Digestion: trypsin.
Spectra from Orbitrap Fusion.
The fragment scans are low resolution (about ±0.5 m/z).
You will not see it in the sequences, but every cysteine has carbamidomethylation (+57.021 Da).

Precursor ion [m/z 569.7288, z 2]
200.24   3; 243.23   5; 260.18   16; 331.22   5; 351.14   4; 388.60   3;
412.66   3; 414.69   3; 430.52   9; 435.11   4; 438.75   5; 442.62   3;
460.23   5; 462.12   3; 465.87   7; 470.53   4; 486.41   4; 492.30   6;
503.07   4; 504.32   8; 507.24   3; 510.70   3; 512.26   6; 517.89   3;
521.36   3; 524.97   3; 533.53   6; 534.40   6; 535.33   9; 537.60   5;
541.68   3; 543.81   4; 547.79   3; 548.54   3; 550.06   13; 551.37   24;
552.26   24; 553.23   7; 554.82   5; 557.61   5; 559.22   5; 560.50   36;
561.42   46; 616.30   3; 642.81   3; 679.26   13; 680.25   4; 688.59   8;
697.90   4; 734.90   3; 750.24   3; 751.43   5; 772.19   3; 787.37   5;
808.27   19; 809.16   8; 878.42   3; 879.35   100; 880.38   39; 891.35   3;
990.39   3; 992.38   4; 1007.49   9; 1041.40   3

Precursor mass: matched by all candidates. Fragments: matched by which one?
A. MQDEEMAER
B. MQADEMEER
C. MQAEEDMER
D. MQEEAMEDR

C: MQAEEDMER.

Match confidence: 99%
Peak labels: b2-NH3 (243.23), b2 (260.18), b3 (331.22), y3 (435.11), b4 (460.23), y8(2+) (504.32), y4 (550.06), precursor-H2O(2+) (560.50), y5 (679.26), y5 iso1 (680.25), y6 (808.27), y6 iso1 (809.16), y7 (879.35), y7 iso1 (880.38), y8-NH3 (990.39), y8 (1007.49)